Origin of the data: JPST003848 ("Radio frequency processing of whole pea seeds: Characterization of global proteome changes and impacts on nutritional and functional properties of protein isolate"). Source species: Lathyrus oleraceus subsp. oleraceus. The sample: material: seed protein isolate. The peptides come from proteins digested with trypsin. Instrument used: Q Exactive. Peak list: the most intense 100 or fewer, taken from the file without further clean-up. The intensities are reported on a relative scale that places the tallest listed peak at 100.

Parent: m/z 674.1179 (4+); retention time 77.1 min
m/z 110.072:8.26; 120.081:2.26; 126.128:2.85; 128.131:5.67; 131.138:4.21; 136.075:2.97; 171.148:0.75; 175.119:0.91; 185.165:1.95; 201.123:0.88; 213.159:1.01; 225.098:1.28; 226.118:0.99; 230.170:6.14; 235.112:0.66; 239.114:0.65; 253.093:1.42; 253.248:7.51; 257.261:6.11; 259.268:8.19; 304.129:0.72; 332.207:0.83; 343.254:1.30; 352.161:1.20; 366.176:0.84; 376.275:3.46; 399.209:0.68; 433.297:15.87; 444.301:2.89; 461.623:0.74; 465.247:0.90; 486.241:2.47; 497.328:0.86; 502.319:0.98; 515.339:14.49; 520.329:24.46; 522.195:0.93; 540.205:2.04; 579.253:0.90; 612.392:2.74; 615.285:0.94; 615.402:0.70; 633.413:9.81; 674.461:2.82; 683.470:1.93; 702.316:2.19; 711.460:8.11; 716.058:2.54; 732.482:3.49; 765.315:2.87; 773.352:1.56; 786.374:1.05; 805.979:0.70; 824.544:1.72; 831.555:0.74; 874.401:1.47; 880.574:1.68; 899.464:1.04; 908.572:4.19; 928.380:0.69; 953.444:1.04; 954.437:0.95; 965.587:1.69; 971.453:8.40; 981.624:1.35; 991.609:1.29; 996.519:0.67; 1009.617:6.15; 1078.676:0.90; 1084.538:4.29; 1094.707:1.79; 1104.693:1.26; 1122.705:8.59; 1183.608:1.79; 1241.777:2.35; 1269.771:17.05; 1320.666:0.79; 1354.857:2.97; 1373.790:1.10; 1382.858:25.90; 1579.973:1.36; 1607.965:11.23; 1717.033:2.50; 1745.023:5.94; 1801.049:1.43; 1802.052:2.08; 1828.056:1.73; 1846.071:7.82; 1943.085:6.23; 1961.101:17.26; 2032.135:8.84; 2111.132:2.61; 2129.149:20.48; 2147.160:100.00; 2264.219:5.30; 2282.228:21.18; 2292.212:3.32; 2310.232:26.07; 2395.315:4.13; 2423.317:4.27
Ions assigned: 175.12 y(1) +R, 399.21 y(3) +HS, 486.24 y(4) +S, 615.29 y(5) +E, 702.32 y(6) +S, 773.35 y(7) +A, 874.40 y(8) +T, 971.45 y(9) +P, 1084.54 y(10) +L, 1183.61 y(11) +V, 1320.67 y(12) +H, 343.25 b(1) +[TMT6plex]-L, 444.30 b(2) +T, 515.34 b(3) +A, 612.39 b(4) +P, 711.46 b(5) +V, 824.54 b(6) +L, 1373.79 b(11), 235.11 y(4)-NH3++, 953.44 y(9)-H2O, 497.33 b(3)-H2O, 1802.05 b(15)-H2O, 683.47 a(5), 110.07 imm(H), 120.08 imm(F), 230.17 tag ion, 126.13 tag reporter, 128.13 tag reporter, 131.14 tag reporter
Call: [TMT6plex]-LTAPVLSSFIDHVLPTASESHSR - 90%
PTMs: a TMT 6/10/11-plex tag on the N-terminus | Elemental formula: C117[13C]4H194N31[15N]O37